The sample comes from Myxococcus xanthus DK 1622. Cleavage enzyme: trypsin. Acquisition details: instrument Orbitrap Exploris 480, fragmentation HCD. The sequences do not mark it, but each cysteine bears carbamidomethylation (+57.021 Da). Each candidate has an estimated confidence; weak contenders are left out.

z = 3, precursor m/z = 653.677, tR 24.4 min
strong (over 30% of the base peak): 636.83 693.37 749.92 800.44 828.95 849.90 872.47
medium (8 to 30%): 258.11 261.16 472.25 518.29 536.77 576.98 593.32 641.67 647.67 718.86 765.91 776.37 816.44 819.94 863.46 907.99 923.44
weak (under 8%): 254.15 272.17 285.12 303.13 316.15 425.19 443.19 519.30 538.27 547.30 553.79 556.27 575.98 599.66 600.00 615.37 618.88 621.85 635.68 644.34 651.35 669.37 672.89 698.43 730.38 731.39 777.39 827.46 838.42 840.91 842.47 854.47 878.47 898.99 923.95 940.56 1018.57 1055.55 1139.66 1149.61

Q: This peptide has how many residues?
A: 19 residues in total.

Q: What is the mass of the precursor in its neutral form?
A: 1958.009 Da, which is the difference m/z − 1.00728 multiplied by 3.

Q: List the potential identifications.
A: GSASGTLLSIEGRPDLTER (secure)

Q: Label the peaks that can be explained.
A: 285.12 = b4-H2O; 303.13 = b4; 443.19 = b6-H2O; 472.25 = y8++; 518.29 = y4; 536.77 = y9++; 556.27 = b7-H2O; 593.32 = y10++; 636.83 = y11++; 647.67 = parent-H2O+++; 693.37 = y12++; 730.38 = y6; 749.92 = y13++; 800.44 = y14++; 819.94 = y15-H2O++; 828.95 = y15++; 863.46 = y16-H2O++; 872.47 = y16++; 898.99 = y17-H2O++; 907.99 = y17++; 1055.55 = b12-H2O

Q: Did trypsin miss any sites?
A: No.

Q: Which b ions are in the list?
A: b4.

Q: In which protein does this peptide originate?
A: Methyltransferase domain-containing protein (MXAN_6020, Q1CZL8), residues 45 to 63.